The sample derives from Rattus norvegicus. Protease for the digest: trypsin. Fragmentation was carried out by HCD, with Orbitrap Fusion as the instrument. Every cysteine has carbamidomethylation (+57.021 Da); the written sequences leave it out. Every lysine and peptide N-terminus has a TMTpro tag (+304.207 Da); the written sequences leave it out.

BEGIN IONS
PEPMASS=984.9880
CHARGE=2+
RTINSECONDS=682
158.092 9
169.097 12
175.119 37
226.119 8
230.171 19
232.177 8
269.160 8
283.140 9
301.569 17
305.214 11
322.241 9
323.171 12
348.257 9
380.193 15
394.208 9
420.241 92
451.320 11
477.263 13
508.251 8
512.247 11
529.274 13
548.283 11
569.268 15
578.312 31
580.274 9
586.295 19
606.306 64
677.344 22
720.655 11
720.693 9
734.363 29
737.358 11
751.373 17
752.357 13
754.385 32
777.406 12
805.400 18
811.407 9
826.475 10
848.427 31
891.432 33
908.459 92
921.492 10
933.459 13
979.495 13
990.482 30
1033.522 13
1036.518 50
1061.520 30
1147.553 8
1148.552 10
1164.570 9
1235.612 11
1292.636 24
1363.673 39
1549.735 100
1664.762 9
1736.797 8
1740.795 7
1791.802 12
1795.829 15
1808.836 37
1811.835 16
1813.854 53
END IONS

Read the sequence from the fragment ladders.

With m/z 984.9880 and charge 2+, the precursor has a neutral mass of 1967.961 Da.

y ions, from the C-terminus, starting at water plus a proton (19.018):
y1 175.119: +156.101 = R
y ion 529.274: +354.155 = a gap, not read here
y ion 586.295: +57.021 = G
y ion 754.385: +168.090 = tentatively A + P, order unknown
y ion 811.407: +57.022 = G
y ion 908.459: +97.052 = P
y ion 979.495: +71.036 = A
y ion 1036.518: +57.023 = G
y ion 1164.570: +128.052 = Q
y ion 1235.612: +71.042 = A
y ion 1292.636: +57.024 = G
y ion 1363.673: +71.037 = A
y ion 1549.735: +186.062 = tentatively W, or A + D, or E + G, order unknown
Remaining mass between the last y ion and MH+: 419.23 = D with the terminal +304.21

Take a proton (1.007) as the start and read the b series from the N-terminus:
b1 420.241: +419.234 = D with the terminal +304.21
b2 477.263: +57.022 = G
b3 606.306: +129.043 = E
b4 677.344: +71.038 = A
b5 734.363: +57.019 = G
b6 805.400: +71.037 = A
b7 933.459: +128.059 = Q
b8 990.482: +57.023 = G
b9 1061.520: +71.038 = A

These steps get as far as DGEAGAQGAPG[gap 168.090]G[gap 354.155]R, leaving the gaps open.

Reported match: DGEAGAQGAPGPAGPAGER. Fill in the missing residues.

PA weighs 168.090, for the gap of 168.090.
PAGE weighs 354.154, for the gap of 354.155.
Its calculated mass is 1967.962 Da, and the precursor gives 1967.961.

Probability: 99%
Matched peaks: 158.09 is y1-NH3, 169.10 is int(AP), 175.12 is y1, 226.12 is int(GAP), 283.14 is int(GAPG), 305.21 is cleaved tag, 323.17 is int(APGP), 380.19 is int(PGPAG), 394.21 is int(PAGPA), 420.24 is b1, 477.26 is b2, 512.25 is y5-NH3, 529.27 is y5, 569.27 is y6-NH3, 578.31 is a3, 586.30 is y6, 606.31 is b3, 677.34 is b4, 734.36 is b5, 737.36 is y8-NH3, 754.39 is y8, 777.41 is a6, 805.40 is b6, 811.41 is y9, 891.43 is y10-NH3, 908.46 is y10, 933.46 is b7, 979.50 is y11, 990.48 is b8, 1033.52 is a9, 1036.52 is y12, 1061.52 is b9, 1147.55 is y13-NH3, 1148.55 is y13-NH3 isotope, 1164.57 is y13, 1235.61 is y14, 1292.64 is y15, 1363.67 is y16, 1549.74 is y18